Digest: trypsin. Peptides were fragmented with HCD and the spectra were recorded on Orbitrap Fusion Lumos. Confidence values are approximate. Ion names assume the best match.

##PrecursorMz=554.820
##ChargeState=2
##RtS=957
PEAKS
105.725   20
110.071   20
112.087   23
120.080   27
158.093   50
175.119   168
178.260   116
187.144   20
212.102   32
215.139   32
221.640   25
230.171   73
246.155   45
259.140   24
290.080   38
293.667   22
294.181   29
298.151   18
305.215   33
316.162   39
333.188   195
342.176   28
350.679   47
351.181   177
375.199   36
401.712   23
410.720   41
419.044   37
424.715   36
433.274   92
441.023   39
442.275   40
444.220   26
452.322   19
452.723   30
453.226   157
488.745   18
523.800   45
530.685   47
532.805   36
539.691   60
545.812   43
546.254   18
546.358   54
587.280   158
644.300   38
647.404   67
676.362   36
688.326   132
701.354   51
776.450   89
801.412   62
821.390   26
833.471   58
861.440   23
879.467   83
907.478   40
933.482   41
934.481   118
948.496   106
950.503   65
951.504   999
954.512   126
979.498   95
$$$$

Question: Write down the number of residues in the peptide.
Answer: 7 residues.

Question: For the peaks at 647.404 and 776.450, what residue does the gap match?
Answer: The residue mass of glutamate (E) is 129.043, which matches the gap of 129.046.

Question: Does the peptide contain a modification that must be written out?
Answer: Yes, report a TMTpro tag on the N-terminus.

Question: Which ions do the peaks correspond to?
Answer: 175.12 y1 | 333.19 y3 | 676.36 y6 | 433.27 b1 | 546.36 b2 | 647.40 b3 | 776.45 b4 | 833.47 b5 | 158.09 y1-NH3 | 259.14 y2-NH3 | 316.16 y3-NH3 | 444.22 y4-H2O | 546.25 y5-NH3 | 545.81 parent-H2O^2+ | 112.09 immonium R-NH3 | 305.22 intact tag

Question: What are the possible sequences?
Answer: (+304.21)-QLTEGTR (0.99)

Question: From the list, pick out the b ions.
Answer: b1, b2, b3, b4 and b5.